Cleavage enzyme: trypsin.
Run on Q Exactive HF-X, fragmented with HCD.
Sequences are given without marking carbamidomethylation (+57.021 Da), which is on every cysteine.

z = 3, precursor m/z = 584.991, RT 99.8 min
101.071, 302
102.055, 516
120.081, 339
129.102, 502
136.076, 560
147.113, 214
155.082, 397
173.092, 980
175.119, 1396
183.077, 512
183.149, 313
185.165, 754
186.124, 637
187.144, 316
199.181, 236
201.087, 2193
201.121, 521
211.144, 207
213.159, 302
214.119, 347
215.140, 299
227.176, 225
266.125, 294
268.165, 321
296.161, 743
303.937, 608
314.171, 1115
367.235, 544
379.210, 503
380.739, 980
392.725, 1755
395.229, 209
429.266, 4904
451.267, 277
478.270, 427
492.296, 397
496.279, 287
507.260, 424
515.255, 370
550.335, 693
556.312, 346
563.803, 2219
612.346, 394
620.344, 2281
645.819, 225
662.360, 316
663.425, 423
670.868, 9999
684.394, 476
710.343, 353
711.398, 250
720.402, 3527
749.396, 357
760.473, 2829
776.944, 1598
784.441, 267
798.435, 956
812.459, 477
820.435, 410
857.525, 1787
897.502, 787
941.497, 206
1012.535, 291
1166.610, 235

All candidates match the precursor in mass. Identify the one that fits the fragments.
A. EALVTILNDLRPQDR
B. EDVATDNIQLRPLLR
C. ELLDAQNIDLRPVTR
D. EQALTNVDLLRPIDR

A
Matched b and y ions: 13 for A, 2 for B, 2 for C and 2 for D.

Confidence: 0.99
Assignments: {"175.119": "y1 +R", "515.255": "y4 +PQD", "784.441": "y6 +LR", "392.725": "y6(2+)", "507.260": "y8(2+) +ND", "563.803": "y9(2+) +L", "620.344": "y10(2+) +I", "670.868": "y11(2+) +T", "720.402": "y12(2+) +V", "776.944": "y13(2+) +L", "812.459": "y14(2+) +A", "201.087": "b2 +EA", "314.171": "b3 +L", "662.360": "y11-NH3(2+)", "711.398": "y12-H2O(2+)", "183.077": "b2-H2O", "296.161": "b3-H2O", "395.229": "b4-H2O", "496.279": "b5-H2O", "102.055": "a1", "173.092": "a2", "185.165": "internal LV-CO", "187.144": "internal TI-CO", "199.181": "internal IL-CO", "201.121": "internal VT", "213.159": "internal LV", "215.140": "internal TI", "227.176": "internal IL", "101.071": "Q immonium"}
Further peaks fit a co-eluting peptide: HQILEQAVEDYAETVHQLSK (4+), giving y1 147.113, b2 266.125, b3 379.210, b4 492.296, y5 612.346, b6 749.396, b7 820.435, y9 1012.535